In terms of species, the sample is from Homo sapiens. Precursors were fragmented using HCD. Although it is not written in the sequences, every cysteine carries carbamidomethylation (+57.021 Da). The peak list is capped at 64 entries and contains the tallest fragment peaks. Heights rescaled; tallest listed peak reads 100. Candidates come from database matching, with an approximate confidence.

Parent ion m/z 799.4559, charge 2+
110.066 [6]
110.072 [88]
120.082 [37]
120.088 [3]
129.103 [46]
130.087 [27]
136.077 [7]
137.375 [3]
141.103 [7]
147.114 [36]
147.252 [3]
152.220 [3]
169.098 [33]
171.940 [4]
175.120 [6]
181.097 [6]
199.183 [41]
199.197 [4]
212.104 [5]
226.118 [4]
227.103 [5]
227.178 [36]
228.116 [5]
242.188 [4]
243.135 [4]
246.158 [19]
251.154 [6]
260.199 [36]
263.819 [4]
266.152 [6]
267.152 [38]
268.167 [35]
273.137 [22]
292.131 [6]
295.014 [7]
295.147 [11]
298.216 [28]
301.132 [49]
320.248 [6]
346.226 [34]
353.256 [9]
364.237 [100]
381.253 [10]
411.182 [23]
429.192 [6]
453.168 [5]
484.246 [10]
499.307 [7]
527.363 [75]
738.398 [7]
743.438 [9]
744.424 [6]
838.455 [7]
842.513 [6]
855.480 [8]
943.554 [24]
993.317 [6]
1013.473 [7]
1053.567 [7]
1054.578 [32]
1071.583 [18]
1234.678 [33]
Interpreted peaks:
147.114,y1 +K
260.199,y2 +I
527.363,y5 +PAV
743.438,y7 +SE
842.513,y8 +V
943.554,y9 +T
1234.678,y11 +YQ
227.178,b2 +LL
364.237,b3 +H
855.480,b7
129.103,y1-H2O
130.087,y1-NH3
242.188,y2-H2O
1054.578,y10-NH3
346.226,b3-H2O
738.398,b6-H2O
838.455,b7-NH3
199.183,a2
141.103,PA-CO internal
169.098,PA internal
227.103,EP internal
251.154,LH internal
268.167,PAV internal
273.137,HY-CO internal
292.131,YQ internal
301.132,HY internal
381.253,PAVI internal
429.192,HYQ internal
110.072,Imm-H
136.077,Imm-Y
Interpretation: LLHYQTVSEPAVIK
Posterior probability: 99%
Elemental formula: C74H120N18O21 | Error: +6.1 ppm | Source protein: HBS1-like protein (HBS1L, Q9Y450) | Protein's organism: Homo sapiens | Stretches of unproven order: Y4-Q5, S8-E9, P10-V12